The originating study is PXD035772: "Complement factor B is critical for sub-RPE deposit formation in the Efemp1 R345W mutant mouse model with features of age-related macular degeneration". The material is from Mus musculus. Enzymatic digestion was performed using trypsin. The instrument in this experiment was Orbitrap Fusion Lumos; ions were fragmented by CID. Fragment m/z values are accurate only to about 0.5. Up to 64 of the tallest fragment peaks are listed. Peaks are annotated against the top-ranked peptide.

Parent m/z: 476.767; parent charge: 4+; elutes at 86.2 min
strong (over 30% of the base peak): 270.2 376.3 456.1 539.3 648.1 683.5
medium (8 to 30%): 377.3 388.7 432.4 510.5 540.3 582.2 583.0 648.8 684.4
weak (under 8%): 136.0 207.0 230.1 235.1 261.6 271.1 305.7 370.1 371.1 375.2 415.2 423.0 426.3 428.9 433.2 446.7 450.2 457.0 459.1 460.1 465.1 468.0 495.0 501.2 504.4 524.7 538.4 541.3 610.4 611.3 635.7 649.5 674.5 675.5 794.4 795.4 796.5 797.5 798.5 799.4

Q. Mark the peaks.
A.
ion	m/z
b(10)+++	456.1
b(10)++	683.5
y(2)	539.3
b(9)++	648.1
y(1)	376.3
y(2)++	270.2
b(9)+++	432.4
y(2) isotope	540.3
b(8)+++	388.7
b(8)++	582.2
y(1) isotope	377.3
y(3)	610.4
y(3)++	305.7
y(3) isotope	611.3

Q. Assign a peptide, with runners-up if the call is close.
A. [+229.1629]-ESHRLPVDMAYK[+229.1629]
Probability: 99%
Other possibilities: none found

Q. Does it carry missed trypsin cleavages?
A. Yes, 1; the enzyme did not cut after R4.